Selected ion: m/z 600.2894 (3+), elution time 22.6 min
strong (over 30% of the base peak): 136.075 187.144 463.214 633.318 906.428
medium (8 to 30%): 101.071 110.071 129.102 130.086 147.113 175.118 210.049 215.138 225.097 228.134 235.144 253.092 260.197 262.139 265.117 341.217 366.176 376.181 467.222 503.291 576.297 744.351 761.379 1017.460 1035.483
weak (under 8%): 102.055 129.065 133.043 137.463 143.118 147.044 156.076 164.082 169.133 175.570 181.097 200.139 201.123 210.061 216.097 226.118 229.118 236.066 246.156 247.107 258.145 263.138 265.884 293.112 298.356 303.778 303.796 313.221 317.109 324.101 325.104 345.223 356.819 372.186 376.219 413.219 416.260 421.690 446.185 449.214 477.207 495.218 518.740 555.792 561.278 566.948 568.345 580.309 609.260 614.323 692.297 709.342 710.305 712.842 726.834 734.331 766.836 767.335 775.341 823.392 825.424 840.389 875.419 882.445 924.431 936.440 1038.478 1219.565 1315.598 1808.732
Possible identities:
- TIN(deam)HLENTNQGLSNDK: almost certain
Modified residues: deamidation on N3
Calculated monoisotopic mass: 1797.8493 Da
Matched intensity: 54%
Bonds covered: 13 of 15
Precursor neutral mass: 1797.846 Da
Peak assignments: a2+ = 187.144, y6+ = 633.318, b8-H2O+ = 906.428, y4+ = 463.214, y7-NH3+ = 744.351, internal N(deam)H-CO = 225.097, y2+ = 262.139, immonium Q = 101.071, y1+ = 147.113, y5+ = 576.297, b2+ = 215.138, y1-H2O+ = 129.102, internal IN(deam)H = 366.176, b4+ = 467.222, y3+ = 376.181, y1-NH3+ = 130.086, internal N(deam)H = 253.092, immonium H = 110.071, y7+ = 761.379, immonium E = 102.055, y13-NH3++ = 726.834, b7+ = 823.392, internal N(deam)HLE = 495.218, y8+ = 875.419, b8+ = 924.431, y7-H2O++ = 372.186, b9+ = 1038.478, y12-NH3+ = 1315.598, internal GLS = 258.145, b5+ = 580.309, b6+ = 709.342, internal LS = 201.123, y4-NH3+ = 446.185, internal NT = 216.097, internal SND = 317.109, internal IN(deam) = 229.118, b4-H2O+ = 449.214

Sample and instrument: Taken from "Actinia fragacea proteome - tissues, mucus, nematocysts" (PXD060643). The sample under study is from Actinia fragacea. The sample: extract: SDT buffer protein extract, trypsin digest. Protease used: trypsin. Instrument: Q Exactive HF; fragmentation: HCD.